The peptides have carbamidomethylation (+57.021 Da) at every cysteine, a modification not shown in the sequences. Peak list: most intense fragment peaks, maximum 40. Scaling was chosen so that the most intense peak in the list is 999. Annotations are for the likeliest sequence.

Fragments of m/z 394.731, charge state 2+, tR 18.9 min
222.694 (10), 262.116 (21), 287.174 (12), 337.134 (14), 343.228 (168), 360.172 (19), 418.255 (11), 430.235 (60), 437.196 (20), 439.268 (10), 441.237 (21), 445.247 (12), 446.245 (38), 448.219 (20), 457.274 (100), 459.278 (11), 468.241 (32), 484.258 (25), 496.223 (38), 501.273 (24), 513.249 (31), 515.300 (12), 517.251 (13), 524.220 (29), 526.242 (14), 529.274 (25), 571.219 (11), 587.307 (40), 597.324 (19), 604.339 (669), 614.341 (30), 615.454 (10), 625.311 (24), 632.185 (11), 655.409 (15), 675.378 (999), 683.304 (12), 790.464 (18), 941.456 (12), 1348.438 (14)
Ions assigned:
y(6) 675.378
y(5) 604.339
y(3) 343.228
y(4) 457.274
y(5)-17 587.307
b(4) 446.245
internal-FN 262.116
Top candidate: LAFNPVK, tentative or IAFNPVK, tentative
Measured neutral mass: 787.447 Da

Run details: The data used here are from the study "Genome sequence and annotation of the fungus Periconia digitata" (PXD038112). The biological material was derived from Periconia digitata. The proteins were cleaved with trypsin. Mass spectrometer: timsTOF Pro.